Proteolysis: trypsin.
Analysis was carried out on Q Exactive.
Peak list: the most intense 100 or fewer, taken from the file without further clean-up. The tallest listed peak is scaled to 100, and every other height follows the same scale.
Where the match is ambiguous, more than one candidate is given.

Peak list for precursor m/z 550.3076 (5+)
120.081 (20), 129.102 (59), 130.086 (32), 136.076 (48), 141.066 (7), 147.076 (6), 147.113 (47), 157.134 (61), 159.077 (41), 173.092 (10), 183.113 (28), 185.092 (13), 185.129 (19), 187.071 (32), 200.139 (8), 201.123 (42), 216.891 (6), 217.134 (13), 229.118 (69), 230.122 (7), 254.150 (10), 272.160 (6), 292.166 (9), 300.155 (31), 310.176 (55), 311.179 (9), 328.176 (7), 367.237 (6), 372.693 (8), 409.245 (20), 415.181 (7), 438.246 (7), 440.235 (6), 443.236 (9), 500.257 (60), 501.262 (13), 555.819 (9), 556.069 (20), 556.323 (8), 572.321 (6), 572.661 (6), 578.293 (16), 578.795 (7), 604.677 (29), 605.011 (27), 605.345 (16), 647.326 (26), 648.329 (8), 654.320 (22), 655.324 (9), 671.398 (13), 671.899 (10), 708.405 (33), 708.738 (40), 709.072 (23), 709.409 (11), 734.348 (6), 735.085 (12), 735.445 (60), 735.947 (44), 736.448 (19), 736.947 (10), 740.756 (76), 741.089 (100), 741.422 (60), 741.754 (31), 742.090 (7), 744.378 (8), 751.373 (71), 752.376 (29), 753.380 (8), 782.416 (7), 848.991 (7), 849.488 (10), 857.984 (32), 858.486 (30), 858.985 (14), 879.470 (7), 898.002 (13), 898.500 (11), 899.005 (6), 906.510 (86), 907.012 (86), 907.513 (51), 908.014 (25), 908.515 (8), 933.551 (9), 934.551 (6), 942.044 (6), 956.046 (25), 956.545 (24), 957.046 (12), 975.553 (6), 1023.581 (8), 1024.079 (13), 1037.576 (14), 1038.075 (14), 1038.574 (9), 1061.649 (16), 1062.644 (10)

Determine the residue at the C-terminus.
K (lysine).

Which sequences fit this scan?
IDAIDPPSRPTDKPLRLPLQDVYK 99%

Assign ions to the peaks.
  147.113 y1
  310.176 y2
  409.245 y3
  975.553 y8
  671.398 y11^2
  735.445 y12^2
  708.405 y18^3
  740.756 y19^3
  229.118 b2
  300.155 b3
  129.102 y1-18
  130.086 y1-17
  292.166 y2-18
  147.076 y2-17^2
  201.123 a2
  272.160 a3
  415.181 int(DAID)
  438.246 int(PPSR)
  654.320 int(PSRPTD)
  136.076 Y immonium
  230.122 b2 13C
  311.179 y2 13C
  655.324 int(PSRPTD) 13C
  671.899 y11^2 13C
  708.738 y18^3 13C
  709.072 y18^3 13C2
  709.409 y18^3 13C3
  735.947 y12^2 13C
  736.448 y12^2 13C2
  736.947 y12^2 13C3
  741.089 y19^3 13C
  741.422 y19^3 13C2
  741.754 y19^3 13C3

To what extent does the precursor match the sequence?
-0.1 ppm, based on a calculated m/z of 550.3076.

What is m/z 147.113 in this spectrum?
Ion: y1. m/z: 147.113. Corresponds to the last residue (K), charge 1+.